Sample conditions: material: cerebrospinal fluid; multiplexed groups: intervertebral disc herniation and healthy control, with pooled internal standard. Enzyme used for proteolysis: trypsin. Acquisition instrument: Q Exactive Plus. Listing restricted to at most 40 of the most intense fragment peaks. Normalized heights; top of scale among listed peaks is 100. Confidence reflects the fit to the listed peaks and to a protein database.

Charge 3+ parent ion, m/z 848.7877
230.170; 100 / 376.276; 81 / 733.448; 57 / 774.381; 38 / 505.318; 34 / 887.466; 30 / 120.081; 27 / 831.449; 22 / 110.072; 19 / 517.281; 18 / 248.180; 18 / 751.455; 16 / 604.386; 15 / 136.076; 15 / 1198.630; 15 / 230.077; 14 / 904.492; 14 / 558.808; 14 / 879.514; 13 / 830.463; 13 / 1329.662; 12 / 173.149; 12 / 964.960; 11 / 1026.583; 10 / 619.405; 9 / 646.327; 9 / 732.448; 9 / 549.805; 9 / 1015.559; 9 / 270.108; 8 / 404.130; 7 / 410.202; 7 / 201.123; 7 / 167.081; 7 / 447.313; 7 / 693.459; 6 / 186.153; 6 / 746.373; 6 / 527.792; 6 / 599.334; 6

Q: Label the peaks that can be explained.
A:
y1 +K(+229.16)	376.276
y2 +E	505.318
y3 +V	604.386
y4 +F	751.455
y6 +GA	879.514
y7 +F	1026.583
y9 +GD	1198.630
y10 +M	1329.662
b7	1015.559
b8++ +T	558.808
y4-H2O	733.448
b3-H2O	270.108
b8-H2O++	549.805
b9-H2O++	599.334
internal-TV	201.123
Imm-F	120.081
tag ion	230.170

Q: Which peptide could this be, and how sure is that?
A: ATDEQLK(+229.16)TVMGDFGAFVEK(+229.16)
Confidence: 99%

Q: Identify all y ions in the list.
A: y1, y2, y3, y4, y6, y7, y9 and y10.